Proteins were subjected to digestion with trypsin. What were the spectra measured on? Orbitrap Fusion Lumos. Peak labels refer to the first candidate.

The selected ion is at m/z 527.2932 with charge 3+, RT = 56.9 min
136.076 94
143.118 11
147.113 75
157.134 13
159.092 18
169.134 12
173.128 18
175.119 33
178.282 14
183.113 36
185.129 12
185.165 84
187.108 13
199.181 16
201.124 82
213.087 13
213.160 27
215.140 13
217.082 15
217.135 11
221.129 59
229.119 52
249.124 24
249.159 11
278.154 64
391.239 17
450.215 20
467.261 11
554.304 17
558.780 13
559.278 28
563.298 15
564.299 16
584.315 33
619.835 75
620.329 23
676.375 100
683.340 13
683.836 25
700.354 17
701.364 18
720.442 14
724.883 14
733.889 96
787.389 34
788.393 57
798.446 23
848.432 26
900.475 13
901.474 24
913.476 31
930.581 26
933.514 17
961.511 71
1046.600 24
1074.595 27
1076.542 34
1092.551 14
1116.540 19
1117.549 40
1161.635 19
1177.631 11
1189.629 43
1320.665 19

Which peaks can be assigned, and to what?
[(136.076, "imm. Y"), (147.113, "y1+"), (201.124, "a2+"), (229.119, "b2+"), (278.154, "y2+"), (391.239, "y3+"), (554.304, "y4+"), (584.315, "y10++"), (619.835, "y11++"), (676.375, "y12++"), (724.883, "y13-H2O++"), (733.889, "y13++"), (1161.635, "a11+"), (1189.629, "b11+")]

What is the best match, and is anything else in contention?
LDLAGRDLTAYLMK, 90%

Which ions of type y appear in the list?
y1, y2, y3, y4, y10, y11, y12 and y13.